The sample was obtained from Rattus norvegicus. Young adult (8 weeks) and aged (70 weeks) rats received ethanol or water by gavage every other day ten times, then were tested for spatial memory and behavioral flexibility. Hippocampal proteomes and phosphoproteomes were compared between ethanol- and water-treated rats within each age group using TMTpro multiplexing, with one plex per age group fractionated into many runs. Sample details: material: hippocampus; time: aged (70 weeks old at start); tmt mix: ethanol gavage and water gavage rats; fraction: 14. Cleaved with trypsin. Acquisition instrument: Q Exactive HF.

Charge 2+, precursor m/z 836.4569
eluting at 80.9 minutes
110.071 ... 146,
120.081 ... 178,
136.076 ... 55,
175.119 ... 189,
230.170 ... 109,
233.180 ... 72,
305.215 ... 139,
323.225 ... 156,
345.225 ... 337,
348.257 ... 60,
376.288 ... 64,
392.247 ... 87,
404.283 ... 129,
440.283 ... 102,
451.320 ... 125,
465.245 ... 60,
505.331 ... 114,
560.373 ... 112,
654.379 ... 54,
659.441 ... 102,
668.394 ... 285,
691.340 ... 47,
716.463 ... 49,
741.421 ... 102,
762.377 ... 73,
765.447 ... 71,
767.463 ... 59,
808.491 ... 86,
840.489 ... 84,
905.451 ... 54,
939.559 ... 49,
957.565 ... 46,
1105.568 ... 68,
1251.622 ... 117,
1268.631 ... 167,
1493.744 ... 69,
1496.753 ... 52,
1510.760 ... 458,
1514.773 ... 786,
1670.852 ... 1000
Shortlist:
1. [TMTpro]-VYSIMGGSIDGLR (confidence 0.99)
PTMs: a TMTpro tag on the N-terminus
Chemical formula: C67[13C]7H123N17[15N]2O22S
Mass error: +0.4 ppm
Explained intensity: 22%
Bond coverage: 6 of 12
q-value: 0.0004
Protein: Protein transport protein Sec31A (Sec31a, Q9Z2Q1)
Observed mass: 1670.899 Da
Order not shown by the fragments: M5-D10, G11-L12
Interpreted peaks: y1+ at 175.119; y3+ at 345.225; y9+ at 905.451; y11+ at 1105.568; y12+ at 1268.631; b1+ at 404.283; b3+ at 654.379; b4+ at 767.463; a1+ at 376.288; Imm-Y at 136.076; cleaved tag at 305.215